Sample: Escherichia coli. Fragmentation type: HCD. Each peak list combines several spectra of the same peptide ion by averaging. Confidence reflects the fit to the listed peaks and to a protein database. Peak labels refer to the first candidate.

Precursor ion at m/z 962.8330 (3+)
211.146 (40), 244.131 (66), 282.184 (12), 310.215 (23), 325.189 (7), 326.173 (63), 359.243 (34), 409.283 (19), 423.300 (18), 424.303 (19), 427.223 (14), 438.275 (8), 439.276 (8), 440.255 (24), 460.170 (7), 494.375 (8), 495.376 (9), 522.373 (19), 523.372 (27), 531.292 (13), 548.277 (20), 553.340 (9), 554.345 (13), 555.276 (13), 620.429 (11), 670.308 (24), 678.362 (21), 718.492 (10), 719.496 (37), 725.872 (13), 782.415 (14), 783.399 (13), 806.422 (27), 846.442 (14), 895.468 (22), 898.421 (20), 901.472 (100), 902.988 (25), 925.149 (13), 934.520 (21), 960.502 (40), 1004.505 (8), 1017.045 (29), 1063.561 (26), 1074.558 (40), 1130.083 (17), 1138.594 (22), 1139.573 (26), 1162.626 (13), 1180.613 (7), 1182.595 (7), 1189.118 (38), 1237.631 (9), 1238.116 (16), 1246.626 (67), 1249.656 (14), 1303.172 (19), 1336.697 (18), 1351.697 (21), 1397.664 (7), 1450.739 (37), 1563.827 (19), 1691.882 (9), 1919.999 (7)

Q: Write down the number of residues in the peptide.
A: 26 residues long.

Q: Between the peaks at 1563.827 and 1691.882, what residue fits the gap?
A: The gap equals 128.055 and corresponds to glutamine (Q), which has a residue mass of 128.059.

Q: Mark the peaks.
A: 359.24 (y(3) +AIR), 531.29 (y(5) +GD), 678.36 (y(6) +F), 806.42 (y(7) +Q), 934.52 (y(8) +K), 1063.56 (y(9) +E), 1162.63 (y(10) +V), 1249.66 (y(11) +S), 1336.70 (y(12) +S), 1450.74 (y(13) +N), 725.87 (y(13)(2+)), 1563.83 (y(14) +I), 782.42 (y(14)(2+)), 1691.88 (y(15) +Q), 846.44 (y(15)(2+)), 902.99 (y(16)(2+) +L), 1920.00 (y(17) +D), 960.50 (y(17)(2+)), 1017.05 (y(18)(2+) +I), 1074.56 (y(19)(2+) +D), 1138.59 (y(20)(2+) +Q), 1189.12 (y(21)(2+) +T), 1246.63 (y(22)(2+) +D), 1303.17 (y(23)(2+) +L), 1351.70 (y(24)(2+) +P), 901.47 (y(24)(3+)), 925.15 (y(25)(3+) +A), 282.18 (b(3) +IAP), 1130.08 (y(20)-NH3(2+)), 1237.63 (y(22)-H2O(2+)), 1238.12 (y(22)-NH3(2+)), 211.15 (internal-PL), 326.17 (internal-PLD), 427.22 (internal-PLDT), 460.17 (internal-DTQD), 555.28 (internal-PLDTQ), 670.31 (internal-PLDTQD)

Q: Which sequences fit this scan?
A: IAPLDTQDIDLQINSSVEKQFGDAIR - 0.99